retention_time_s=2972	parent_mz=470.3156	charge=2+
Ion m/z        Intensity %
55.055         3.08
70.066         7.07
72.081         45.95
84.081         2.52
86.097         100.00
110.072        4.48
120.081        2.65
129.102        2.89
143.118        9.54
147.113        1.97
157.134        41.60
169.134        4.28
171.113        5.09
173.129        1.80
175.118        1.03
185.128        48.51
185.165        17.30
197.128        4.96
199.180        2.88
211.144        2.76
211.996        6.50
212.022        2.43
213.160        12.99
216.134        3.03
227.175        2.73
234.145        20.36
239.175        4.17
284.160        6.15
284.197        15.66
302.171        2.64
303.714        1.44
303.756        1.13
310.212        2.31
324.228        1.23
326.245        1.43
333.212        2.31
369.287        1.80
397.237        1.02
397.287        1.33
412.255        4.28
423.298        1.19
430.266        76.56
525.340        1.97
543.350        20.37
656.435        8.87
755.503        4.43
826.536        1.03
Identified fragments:
y_1: 147.113
y_2: 234.145
y_3: 333.212
y_4: 430.266
y_5: 543.350
y_6: 656.435
y_7: 755.503
y_8: 826.536
b_2: 185.128
b_3: 284.197
y_1-H2O: 129.102
y_2-H2O: 216.134
y_4-H2O: 412.255
y_5-H2O: 525.340
a_2: 157.134
internal AV-CO: 143.118
internal PV-CO: 169.134
internal AV: 171.113
internal VI-CO: 185.165
internal PV: 197.128
internal II-CO: 199.180
internal IP: 211.144
internal VI: 213.160
internal II: 227.175
internal PVS: 284.160
internal IPV: 310.212
internal IIP: 324.228
internal VII: 326.245
internal VIIP: 423.298
P immonium: 70.066
V immonium: 72.081
K-NH3 immonium: 84.081
L/I immonium: 86.097
Putative IDs:
- LAVIIPVSK (prob. 99%)
Modified residues: none
Mass error: +0.2 ppm
Share of listed intensity explained: 93%
Bond coverage: 8 of 8
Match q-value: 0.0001
Protein: Phage capsid-like C-terminal domain-containing protein (FTRO_0130200, A0A3F3HBW3)
Taxon: Fructobacillus tropaeoli
Residues the ladder does not order: none

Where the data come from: Species of origin: Fructobacillus tropaeoli. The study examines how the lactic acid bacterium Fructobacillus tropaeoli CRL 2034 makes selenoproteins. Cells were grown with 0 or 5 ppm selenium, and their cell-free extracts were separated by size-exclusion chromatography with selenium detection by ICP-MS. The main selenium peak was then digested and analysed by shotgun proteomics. Experimental condition: strain: CRL 2034; material: cell-free extract; medium: MRSf; time: 24 h growth; extract: size-exclusion chromatography selenium peak fraction, trypsin digest. Protein cleavage by trypsin. Which instrument and fragmentation? Q Exactive HF and HCD.